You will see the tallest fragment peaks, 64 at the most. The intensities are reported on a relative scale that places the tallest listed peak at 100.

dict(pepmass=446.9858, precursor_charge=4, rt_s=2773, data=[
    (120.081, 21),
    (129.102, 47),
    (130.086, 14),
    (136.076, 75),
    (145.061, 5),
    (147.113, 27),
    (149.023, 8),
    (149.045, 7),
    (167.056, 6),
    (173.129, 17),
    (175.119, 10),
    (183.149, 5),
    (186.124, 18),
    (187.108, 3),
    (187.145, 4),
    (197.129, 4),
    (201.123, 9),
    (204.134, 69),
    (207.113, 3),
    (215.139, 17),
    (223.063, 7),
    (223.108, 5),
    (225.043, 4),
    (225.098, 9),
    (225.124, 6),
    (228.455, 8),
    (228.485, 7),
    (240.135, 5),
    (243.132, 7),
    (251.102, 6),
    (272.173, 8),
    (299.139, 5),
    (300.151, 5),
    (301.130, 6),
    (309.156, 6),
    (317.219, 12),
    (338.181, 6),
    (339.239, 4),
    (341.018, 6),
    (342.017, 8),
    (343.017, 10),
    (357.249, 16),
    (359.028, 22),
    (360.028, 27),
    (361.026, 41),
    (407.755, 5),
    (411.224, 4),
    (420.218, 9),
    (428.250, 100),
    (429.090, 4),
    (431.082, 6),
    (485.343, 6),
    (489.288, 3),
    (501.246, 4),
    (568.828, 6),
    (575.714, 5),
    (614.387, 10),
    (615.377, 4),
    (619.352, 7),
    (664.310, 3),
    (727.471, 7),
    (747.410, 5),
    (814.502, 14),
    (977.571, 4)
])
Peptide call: GSYHSLYYSIEKPLK 99%
Modifications: none
Molecular formula: C84H125N19O24
Calculated monoisotopic mass: 1783.9145 Da
Error: -0.2 ppm
Backbone bonds with an ion: 8 of 14
Protein: Very-long-chain (3R)-3-hydroxyacyl-CoA dehydratase 2 (HACD2, Q6Y1H2)
Position in protein: 68-82
Organism: Homo sapiens
Order taken from the database: G1-S2, Y3-Y7, P13-L14
Fragment assignments: 136.076 immonium Y, 129.102 y1-H2O, 147.113 y1, 357.249 y3, 130.086 y1-NH3, 814.502 y7, 614.387 y5, 272.173 y7+++, 727.471 y6, 485.343 y4, 338.181 HSL internal, 145.061 b2, 407.755 y7++, 977.571 y8, 501.246 YHSL internal, 339.239 y3-H2O, 489.288 y8++

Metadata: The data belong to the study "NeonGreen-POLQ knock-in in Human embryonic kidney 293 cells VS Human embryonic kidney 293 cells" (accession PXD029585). Organism: Homo sapiens. Digestion was done with trypsin. The instrument was Orbitrap Exploris 480, and the fragmentation method was HCD.